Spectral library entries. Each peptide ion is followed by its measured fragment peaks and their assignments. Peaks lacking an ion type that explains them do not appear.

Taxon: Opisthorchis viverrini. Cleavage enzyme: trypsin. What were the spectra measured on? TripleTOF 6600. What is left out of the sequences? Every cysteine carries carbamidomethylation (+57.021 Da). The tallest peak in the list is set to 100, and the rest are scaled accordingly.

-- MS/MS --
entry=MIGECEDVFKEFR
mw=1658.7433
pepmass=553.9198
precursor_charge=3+
#m/z	int	assignment
1528.694	44	y12
1415.617	100	y11
1397.571	9	y11-H2O
1069.520	6	y8
940.506	10	y7
825.460	13	y6
726.384	15	y5
579.314	10	y4
451.222	6	y3
322.185	16	y2
245.132	26	b2
217.137	77	a2
120.081	10	F immonium
104.052	10	M immonium
Estimated probability: 99%